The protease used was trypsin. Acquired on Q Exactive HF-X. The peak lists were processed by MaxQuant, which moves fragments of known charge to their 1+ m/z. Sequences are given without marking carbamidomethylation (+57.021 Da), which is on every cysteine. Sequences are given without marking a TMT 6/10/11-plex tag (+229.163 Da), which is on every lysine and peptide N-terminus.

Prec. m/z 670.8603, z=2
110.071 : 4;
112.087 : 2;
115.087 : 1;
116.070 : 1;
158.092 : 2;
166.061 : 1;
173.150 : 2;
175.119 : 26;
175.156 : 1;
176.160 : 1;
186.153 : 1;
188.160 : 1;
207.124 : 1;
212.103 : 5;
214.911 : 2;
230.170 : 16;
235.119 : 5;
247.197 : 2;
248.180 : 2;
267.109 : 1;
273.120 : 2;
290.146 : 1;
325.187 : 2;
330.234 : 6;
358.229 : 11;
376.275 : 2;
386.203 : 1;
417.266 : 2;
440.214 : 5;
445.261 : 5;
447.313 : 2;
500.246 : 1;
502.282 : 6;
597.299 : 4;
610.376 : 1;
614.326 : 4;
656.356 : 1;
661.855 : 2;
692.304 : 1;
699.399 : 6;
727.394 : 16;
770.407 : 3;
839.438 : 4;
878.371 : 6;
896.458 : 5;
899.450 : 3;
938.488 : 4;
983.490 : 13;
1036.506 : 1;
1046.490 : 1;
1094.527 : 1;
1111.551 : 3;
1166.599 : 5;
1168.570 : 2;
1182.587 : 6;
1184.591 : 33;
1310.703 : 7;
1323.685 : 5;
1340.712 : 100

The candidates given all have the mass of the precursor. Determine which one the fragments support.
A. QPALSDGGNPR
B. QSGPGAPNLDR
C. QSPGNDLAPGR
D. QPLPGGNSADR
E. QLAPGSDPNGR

(B)

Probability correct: 0.99
Fragment ions: 175.119 y1, 290.146 y2, 614.326 y5, 839.438 y8, 896.458 y9, 983.490 y10, 358.229 b1, 445.261 b2, 502.282 b3, 656.356 b5, 727.394 b6, 938.488 b8, 1166.599 b10, 158.092 y1-NH3, 273.120 y2-NH3, 386.203 y3-NH3, 500.246 y4-NH3, 597.299 y5-NH3, 330.234 a1, 417.266 a2, 699.399 a6, 661.855 precursor-H2O^2, 1340.712 precursor, 212.103 int(GPG), 325.187 int(PNL), 440.214 int(PNLD), 112.087 R-NH3 immonium, 230.170 tag ion